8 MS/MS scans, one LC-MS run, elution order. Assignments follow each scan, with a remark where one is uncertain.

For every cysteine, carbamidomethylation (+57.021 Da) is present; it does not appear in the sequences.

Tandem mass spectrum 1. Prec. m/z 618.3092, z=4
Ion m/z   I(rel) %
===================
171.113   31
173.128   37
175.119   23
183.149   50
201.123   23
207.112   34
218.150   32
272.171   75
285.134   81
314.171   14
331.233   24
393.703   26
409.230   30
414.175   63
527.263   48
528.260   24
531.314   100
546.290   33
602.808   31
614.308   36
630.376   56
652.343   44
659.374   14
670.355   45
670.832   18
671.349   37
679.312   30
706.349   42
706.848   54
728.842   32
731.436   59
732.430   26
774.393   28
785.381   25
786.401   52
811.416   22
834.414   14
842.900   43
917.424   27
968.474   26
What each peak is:
mz,ion
201.123,y2-NH3
218.150,y2
285.134,b2
314.171,int(AEI)
331.233,y3
414.175,b3
527.263,b4
531.314,y5
630.376,y6
731.436,y7
Candidate: FHELPKEFEYTEGMTVAEIAK as its M+1 isotope
Probability: 90%

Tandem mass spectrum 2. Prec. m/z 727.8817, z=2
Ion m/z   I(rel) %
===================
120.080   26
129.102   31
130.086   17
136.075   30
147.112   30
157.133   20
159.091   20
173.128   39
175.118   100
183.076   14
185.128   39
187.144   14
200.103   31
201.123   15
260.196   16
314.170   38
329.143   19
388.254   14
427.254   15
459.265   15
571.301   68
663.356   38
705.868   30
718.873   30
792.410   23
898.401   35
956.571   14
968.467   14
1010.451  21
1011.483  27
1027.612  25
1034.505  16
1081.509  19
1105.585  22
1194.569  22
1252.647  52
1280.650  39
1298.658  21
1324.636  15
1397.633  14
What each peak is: none
Candidate: none found

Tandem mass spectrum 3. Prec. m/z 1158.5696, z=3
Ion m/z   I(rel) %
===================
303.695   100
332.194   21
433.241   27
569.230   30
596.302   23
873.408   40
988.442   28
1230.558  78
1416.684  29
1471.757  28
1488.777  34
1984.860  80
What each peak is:
mz,ion
332.194,y3
433.241,y4
569.230,int(PNNQD)
596.302,y5
873.408,y7
988.442,y8
1230.558,y10
1416.684,y12
1471.757,b13-NH3
1488.777,b13
1984.860,y17
Candidate: QKGELLTTYLNQVPNNQDSVELDNYYTGQK as its M+1 isotope
Probability: 80%
Competing matches: QKGELLTTYLN(+0.98)QVPNNQDSVELDNYYTGQK 5%; anything else 15%
A deamidated peptide is hard to tell from a heavier isotope of the unmodified one.

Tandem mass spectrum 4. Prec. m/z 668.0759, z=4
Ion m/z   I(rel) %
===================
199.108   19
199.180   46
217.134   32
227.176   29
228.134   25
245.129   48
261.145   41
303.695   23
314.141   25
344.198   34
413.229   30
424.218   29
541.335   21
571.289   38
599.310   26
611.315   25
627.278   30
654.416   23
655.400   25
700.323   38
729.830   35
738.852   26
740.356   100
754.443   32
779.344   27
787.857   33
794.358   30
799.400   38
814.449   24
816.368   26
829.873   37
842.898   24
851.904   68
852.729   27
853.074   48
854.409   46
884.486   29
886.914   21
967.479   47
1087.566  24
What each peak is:
mz,ion
424.218,y3
571.289,y4
611.315,b5
700.323,y5
738.852,y12 2+
740.356,b6
794.358,b13 2+
799.400,y6
829.873,b14 2+
842.898,y14-H2O 2+
851.904,y14 2+
852.729,y21 3+
967.479,b8
Candidate: LPERDEINPEINEALVVEFYNK plus a potassium ion in place of a proton (+37.956 Da), site not determined
Probability: 90%

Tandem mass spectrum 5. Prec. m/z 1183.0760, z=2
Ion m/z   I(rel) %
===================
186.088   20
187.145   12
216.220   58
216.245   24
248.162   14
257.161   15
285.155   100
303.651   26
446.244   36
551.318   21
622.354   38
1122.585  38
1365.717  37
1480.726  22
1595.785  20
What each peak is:
mz,ion
186.088,b2
248.162,y2
257.161,a3
285.155,b3
551.318,y5
622.354,y6
1122.585,y11
1365.717,y14
1480.726,y15
1595.785,y16
Candidate: NAVVDGDVDN(+0.98)GSVMAGQIAGFVTK
Probability: 85%
Competing matches: anything else 15%

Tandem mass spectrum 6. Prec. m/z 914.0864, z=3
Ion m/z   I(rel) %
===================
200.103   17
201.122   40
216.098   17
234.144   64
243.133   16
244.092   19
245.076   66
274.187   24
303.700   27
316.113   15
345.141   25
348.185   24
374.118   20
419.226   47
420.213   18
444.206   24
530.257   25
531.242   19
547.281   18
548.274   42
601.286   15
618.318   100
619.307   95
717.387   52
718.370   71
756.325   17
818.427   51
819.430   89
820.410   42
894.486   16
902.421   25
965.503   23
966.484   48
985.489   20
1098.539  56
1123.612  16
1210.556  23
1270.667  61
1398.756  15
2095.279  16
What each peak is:
mz,ion
201.122,b2
216.098,int(TN)
234.144,y2
243.133,int(EI)
244.092,int(NE)
245.076,int(DE)
316.113,int(ADE)
345.141,int(TNE)
348.185,y3
374.118,int(DEE)
419.226,y4
444.206,b4
530.257,y5-H2O
531.242,y5-NH3
548.274,y5
601.286,y6-H2O
619.307,y6
718.370,y7
819.430,y8
966.484,y9
985.489,b8
1210.556,y11
Candidate: VTNEIEWLTADEEDEFTVAQ(+0.98)ANSK
Probability: 25%
Competing matches: VTNEIEWLTADEEDEFTVAQANSK as its M+1 isotope 10%; anything else 65%
A deamidated peptide is hard to tell from a heavier isotope of the unmodified one.

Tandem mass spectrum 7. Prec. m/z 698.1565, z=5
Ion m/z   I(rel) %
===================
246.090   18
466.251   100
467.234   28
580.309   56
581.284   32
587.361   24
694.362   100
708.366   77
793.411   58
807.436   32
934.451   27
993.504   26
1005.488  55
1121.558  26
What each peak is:
mz,ion
467.234,y3
580.309,y4
694.362,precursor-H2O 5+
708.366,y5
993.504,y8
1121.558,y10
Candidate: VITVDNVSPLLDHHNAVYVFMGAGDIQLYER as its M+1 isotope
Probability: 50%
Competing matches: anything else 50%

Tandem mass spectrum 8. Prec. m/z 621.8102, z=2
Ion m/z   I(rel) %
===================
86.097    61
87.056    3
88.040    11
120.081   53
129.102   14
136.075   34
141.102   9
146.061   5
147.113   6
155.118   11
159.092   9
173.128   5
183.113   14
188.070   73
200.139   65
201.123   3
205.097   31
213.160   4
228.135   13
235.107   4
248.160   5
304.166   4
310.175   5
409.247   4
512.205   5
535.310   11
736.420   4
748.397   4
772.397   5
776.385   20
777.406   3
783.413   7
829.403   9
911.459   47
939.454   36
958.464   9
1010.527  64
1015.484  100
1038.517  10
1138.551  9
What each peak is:
mz,ion
86.097,imm L/I
87.056,a1
136.075,imm Y
159.092,imm W
200.139,a2
205.097,y1
213.160,int(VI)
228.135,b2
235.107,int(AY)
304.166,y2
748.397,a8
776.385,b8
911.459,a9
939.454,b9
958.464,y8
1010.527,a10
1015.484,y9
1038.517,b10
Candidate: NIGGEVIAYVW, carrying a sodium ion in place of a proton (+21.982 Da) at an undetermined site
Probability: 90%

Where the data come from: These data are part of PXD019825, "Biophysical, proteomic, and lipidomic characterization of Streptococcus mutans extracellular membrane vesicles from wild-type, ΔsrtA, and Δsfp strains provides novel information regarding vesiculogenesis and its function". The sample derives from Streptococcus mutans serotype C. Recorded for this sample: material: cytoplasmic membrane; medium: Terleckyj defined medium; genotype: srtA deletion. Peptides were produced with trypsin as the protease. The instrument in this experiment was Q Exactive HF.